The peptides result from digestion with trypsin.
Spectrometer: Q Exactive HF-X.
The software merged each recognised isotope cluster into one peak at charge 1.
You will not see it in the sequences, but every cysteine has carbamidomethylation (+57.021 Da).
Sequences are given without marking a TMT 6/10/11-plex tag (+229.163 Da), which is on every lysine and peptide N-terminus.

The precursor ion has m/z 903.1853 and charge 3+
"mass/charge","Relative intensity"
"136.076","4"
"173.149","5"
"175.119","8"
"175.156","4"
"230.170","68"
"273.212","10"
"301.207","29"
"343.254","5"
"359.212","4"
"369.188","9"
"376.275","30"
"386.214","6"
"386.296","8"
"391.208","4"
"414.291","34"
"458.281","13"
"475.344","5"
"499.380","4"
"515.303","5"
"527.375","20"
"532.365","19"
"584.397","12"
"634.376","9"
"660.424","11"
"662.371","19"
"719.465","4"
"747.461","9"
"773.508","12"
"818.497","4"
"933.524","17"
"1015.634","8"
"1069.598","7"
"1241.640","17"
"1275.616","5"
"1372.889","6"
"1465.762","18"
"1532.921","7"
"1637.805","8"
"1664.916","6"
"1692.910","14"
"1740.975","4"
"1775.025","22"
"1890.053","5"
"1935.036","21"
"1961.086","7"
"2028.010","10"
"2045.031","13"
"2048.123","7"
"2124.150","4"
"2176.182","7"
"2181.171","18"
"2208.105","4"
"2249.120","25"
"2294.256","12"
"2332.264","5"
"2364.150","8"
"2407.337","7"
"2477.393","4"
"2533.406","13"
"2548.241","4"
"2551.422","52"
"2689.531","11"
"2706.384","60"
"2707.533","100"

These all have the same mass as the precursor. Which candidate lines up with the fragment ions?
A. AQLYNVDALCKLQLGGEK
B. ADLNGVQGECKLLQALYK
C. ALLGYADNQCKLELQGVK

C; ALLGYADNQCKLELQGVK. Counting the matched b and y ions gives 4 for A, 4 for B and 27 for C.

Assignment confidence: 99%
Marked peaks:
m/z 2707.53: p
m/z 230.17: whole tag
m/z 414.29: b2
m/z 376.28: y1
m/z 301.21: b1
m/z 1775.03: y11
m/z 1935.04: b13
m/z 527.38: b3
m/z 532.37: y3
m/z 2181.17: y15
m/z 933.52: b7
m/z 1692.91: b11
m/z 773.51: y5
m/z 584.40: b4
m/z 2294.26: y16
m/z 660.42: y4
m/z 273.21: a1
m/z 747.46: b5
m/z 1015.63: y7
m/z 386.30: a2
m/z 2048.12: b14
m/z 1532.92: y9
m/z 2407.34: y17
m/z 2176.18: b15
m/z 1961.09: y13
m/z 1372.89: y8
m/z 1664.92: a11
m/z 475.34: y2
m/z 2332.26: b17
m/z 1890.05: y12
m/z 818.50: b6
m/z 719.47: a5
m/z 136.08: imm(Y)
m/z 499.38: a3
m/z 2124.15: y14